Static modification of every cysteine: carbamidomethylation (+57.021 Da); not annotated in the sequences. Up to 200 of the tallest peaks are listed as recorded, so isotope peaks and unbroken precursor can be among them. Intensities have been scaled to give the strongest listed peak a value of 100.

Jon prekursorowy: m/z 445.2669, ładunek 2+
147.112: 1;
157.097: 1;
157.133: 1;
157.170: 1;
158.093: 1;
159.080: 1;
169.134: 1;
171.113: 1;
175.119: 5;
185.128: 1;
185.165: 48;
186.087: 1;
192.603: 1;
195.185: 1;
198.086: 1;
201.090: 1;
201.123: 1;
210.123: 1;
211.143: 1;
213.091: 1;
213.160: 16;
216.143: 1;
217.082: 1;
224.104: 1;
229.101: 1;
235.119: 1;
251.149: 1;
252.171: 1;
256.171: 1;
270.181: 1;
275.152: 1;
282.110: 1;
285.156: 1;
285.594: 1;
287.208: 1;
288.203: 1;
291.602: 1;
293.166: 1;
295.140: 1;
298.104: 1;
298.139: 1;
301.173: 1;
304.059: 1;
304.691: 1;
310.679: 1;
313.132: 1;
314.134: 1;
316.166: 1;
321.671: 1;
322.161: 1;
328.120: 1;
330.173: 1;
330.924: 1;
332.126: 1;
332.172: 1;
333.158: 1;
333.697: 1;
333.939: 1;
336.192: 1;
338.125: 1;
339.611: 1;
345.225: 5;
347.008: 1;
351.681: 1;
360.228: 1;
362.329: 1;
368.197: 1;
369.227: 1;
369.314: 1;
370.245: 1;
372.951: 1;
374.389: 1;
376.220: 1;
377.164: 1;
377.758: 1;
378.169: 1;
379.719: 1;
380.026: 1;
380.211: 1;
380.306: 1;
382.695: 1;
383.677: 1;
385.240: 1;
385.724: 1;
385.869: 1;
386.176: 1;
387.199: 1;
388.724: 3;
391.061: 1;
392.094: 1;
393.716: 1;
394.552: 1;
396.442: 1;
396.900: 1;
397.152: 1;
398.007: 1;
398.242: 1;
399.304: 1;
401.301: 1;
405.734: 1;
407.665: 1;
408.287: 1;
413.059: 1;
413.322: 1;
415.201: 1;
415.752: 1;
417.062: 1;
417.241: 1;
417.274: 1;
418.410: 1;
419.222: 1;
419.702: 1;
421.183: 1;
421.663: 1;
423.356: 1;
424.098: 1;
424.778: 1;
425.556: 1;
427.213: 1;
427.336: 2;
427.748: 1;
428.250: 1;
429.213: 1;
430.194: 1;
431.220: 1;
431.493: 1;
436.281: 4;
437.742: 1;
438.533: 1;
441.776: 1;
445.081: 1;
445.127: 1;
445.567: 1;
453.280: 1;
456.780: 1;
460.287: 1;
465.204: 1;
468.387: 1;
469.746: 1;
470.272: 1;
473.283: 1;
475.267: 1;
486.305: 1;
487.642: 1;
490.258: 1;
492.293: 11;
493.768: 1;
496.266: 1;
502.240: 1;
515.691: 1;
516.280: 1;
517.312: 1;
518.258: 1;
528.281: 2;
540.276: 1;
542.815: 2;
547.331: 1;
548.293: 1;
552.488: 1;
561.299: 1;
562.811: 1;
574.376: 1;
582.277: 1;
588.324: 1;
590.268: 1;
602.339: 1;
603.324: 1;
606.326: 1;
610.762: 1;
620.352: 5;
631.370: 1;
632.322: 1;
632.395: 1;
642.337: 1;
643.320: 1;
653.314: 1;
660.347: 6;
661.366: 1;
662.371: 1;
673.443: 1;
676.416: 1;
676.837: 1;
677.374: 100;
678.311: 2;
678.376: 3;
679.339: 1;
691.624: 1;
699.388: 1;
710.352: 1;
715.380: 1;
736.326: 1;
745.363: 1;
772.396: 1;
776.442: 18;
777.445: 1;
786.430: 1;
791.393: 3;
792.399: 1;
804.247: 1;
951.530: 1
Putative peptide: LVGQFGLR
Certainty: secure
Molecular formula: C41H68N12O10
Calculated monoisotopic mass: 888.5181 Da
Precursor error: +1.2 ppm
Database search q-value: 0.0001
Protein: methionine--tRNA ligase (TGME49_289300, S8G878)
Protein's organism: Toxoplasma gondii
Peaks accounted for: int. VG at 157.10 | y1-NH3+ at 158.09 | int. GL at 171.11 | y1+ at 175.12 | a2+ at 185.17 | int. GQ at 186.09 | b2+ at 213.16 | b3-H2O+ at 252.17 | b3+ at 270.18 | int. VGQ at 285.16 | y2+ at 288.20 | y5++ at 310.68 | int. GQF at 333.16 | y3+ at 345.23 | a4+ at 370.25 | y7-NH3++ at 380.21 | y7++ at 388.72 | b4+ at 398.24 | y4-NH3+ at 475.27 | y4+ at 492.29 | b5-NH3+ at 528.28 | y5-NH3+ at 603.32 | y5+ at 620.35 | y6-NH3+ at 660.35 | y6+ at 677.37 | y6+ iso1 at 678.38 | y7+ at 776.44 | y7+ iso1 at 777.45

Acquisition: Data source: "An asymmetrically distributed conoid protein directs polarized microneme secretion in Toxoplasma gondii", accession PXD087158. The sample was sourced from Toxoplasma gondii ME49. The sample: extract: streptavidin enrichment of biotinylated proteins, in-gel tryptic digest. Enzyme: trypsin.